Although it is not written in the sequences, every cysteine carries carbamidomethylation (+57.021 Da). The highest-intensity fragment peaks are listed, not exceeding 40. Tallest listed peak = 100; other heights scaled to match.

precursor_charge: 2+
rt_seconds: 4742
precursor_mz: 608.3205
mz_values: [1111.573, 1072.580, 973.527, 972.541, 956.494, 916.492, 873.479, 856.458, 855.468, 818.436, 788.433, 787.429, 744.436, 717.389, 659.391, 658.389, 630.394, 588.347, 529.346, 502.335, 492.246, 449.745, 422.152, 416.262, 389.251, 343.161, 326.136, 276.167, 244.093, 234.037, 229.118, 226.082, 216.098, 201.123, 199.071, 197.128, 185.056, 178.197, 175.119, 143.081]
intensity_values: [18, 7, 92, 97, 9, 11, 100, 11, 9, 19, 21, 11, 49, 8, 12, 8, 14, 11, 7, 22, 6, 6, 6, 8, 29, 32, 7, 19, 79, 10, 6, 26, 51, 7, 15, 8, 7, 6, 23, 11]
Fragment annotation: y1+ (175.12); internal EV-CO (201.12); a2+ (216.10); b2-H2O+ (226.08); internal EV (229.12); b2+ (244.09); y2+ (276.17); b3-NH3+ (326.14); b3+ (343.16); y3+ (389.25); y4+ (502.34); y5+ (630.39); y6+ (744.44); y7-H2O+ (855.47); y7-NH3+ (856.46); y7+ (873.48); y8+ (972.54)
Best candidate: NEVENQILTR [99%]
Formula: C50H86N16O19 | Calculated monoisotopic mass: 1214.6255 Da | Backbone bonds with an ion: 8 of 9 | Precursor neutral mass: 1214.626 Da | Cleavage: one end was not made by the enzyme

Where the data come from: The sample derives from Homo sapiens. Sample conditions: material: hemodialysis membrane eluate; clinical group: end stage renal disease; treatment: hemodialysis; extract: chaotropic buffer elution; method: Orbitrap Fusion Lumos. The proteins underwent trypsin digestion. Fragment ions were generated by HCD.